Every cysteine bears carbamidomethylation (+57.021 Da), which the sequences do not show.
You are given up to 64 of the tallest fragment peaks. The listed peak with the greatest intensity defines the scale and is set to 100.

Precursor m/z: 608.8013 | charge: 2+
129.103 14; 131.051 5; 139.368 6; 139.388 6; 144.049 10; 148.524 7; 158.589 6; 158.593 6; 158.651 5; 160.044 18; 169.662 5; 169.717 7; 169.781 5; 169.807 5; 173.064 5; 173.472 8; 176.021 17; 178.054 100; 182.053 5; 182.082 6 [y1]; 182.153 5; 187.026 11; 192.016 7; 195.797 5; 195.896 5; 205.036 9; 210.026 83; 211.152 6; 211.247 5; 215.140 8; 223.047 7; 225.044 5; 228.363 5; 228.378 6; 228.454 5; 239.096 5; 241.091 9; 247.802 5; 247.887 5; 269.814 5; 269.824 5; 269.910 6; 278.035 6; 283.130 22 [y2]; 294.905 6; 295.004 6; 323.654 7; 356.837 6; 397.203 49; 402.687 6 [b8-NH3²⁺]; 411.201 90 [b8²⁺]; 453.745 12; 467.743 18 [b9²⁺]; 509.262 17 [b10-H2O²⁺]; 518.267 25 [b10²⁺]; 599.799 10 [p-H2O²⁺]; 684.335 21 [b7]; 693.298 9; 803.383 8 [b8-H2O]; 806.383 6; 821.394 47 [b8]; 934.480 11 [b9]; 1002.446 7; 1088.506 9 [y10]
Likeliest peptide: KPNTGEGHITY
Conf.: confident
Alternatives: none
Modified residues: none
Formula: C53H81N15O18
Precursor error: -0.3 ppm
Share of listed intensity explained: 34%
Cleavages seen: 5 of 10
Precursor neutral mass: 1215.588 Da
Specificity: one end was not made by the enzyme
Stretches of unproven order: P2-G7

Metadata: Organism(s): Candidatus Kuenenia stuttgartensis. The sample: run type: fraction series; strain: CSTR1; material: cell extract; extract: size exclusion fraction F18 (0.5 mL); fraction: F18. Proteins were proteolysed with trypsin. The instrument in this experiment was Orbitrap Fusion; ions were fragmented by HCD.